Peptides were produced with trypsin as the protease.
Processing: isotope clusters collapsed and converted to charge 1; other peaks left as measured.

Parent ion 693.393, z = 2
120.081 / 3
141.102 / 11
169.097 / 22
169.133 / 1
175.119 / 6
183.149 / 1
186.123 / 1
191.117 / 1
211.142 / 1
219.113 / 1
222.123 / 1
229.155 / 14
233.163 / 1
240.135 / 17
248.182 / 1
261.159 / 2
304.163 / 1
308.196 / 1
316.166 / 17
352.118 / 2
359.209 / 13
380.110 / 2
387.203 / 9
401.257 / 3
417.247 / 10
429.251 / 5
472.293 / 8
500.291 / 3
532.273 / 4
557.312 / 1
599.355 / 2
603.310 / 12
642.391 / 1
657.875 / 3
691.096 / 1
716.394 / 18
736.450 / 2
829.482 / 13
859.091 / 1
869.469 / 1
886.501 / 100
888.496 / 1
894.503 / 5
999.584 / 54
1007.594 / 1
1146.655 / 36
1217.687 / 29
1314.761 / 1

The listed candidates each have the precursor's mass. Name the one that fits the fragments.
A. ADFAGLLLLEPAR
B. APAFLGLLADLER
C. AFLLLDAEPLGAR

Answer: B
b and y ions matched: 3 for A, 17 for B and 4 for C.

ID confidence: almost certain, 99%
What each peak is:
ion	m/z
y8	886.501
y9	999.584
y10	1146.655
y11	1217.687
b2	169.097
y6	716.394
b3	240.135
internal PAF	316.166
a4	359.209
y7	829.482
y5	603.310
a2	141.102
y3	417.247
b4	387.203
a5	472.293
y1	175.119
internal PAFL	429.251
y4	532.273
b5	500.291
y12^2	657.875
F immonium	120.081
internal PAFLGL	599.355
internal FL	261.159
y8-NH3	869.469
internal AF	219.113
internal AF-CO	191.117
b3-H2O	222.123
b6	557.312
y2	304.163